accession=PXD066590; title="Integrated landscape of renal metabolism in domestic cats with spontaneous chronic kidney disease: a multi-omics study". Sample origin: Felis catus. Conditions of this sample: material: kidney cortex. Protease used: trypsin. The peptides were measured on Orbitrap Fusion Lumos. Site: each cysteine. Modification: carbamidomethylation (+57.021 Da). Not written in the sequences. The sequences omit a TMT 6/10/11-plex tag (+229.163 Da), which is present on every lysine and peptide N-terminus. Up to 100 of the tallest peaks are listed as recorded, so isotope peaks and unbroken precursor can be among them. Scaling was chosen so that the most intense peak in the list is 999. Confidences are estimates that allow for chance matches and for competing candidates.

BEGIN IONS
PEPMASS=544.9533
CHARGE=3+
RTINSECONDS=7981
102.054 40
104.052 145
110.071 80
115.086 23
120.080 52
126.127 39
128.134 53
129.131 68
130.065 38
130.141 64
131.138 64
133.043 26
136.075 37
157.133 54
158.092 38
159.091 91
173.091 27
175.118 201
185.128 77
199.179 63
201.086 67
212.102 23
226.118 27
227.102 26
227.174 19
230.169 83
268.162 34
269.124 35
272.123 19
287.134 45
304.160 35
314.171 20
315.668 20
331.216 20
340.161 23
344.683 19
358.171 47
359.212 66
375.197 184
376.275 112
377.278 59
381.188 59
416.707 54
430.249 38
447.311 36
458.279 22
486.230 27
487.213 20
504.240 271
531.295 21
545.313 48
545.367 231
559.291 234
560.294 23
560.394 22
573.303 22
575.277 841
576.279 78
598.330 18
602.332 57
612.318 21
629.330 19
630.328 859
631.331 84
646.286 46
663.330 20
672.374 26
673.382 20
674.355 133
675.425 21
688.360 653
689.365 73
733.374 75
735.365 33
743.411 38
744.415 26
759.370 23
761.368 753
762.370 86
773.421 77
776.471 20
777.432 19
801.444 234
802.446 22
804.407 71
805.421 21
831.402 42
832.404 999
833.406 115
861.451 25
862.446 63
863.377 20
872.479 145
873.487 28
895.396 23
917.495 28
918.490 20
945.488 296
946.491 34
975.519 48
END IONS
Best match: EAEAMALLAEAER
Estimated confidence: secure
Alternatives: none in contention
Monoisotopic mass: 1631.8392 Da; Precursor mass error: -0.7 ppm; Intensity explained: 80%; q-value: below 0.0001; From protein: NSF attachment protein alpha (NAPA, A0ABI8AB29); Protein positions: 7-19; Protein's organism: Felis catus; Precursor neutral mass: 1631.838 Da
Peak assignments:
E immonium: 102.054
M immonium: 104.052
reporter: 126.127
reporter: 128.134
reporter: 129.131
reporter: 130.141
reporter: 131.138
int. AL-CO: 157.133
y1-NH3: 158.092
int. AE-CO: 173.091
y1: 175.118
int. AL: 185.128
int. LL-CO: 199.179
int. AE: 201.086
int. LL: 227.174
whole tag: 230.169
int. AEA: 272.123
y2-NH3: 287.134
y2: 304.160
int. LAE: 314.171
a1: 331.216
y6^2+: 344.683
y3-NH3: 358.171
b1: 359.212
y3: 375.197
b2: 430.249
y4-H2O: 486.230
y4-NH3: 487.213
y4: 504.240
a3: 531.295
b3: 559.291
b3 isotope: 560.294
y5: 575.277
y5 isotope: 576.279
a4: 602.332
b4-H2O: 612.318
b4: 630.328
b4 isotope: 631.331
y6: 688.360
y6 isotope: 689.365
a5: 733.374
b5: 761.368
b5 isotope: 762.370
y7: 801.444
y7 isotope: 802.446
a6: 804.407
b6: 832.404
b6 isotope: 833.406
y8: 872.479
y8 isotope: 873.487
a7: 917.495
a7 isotope: 918.490
b7: 945.488
b7 isotope: 946.491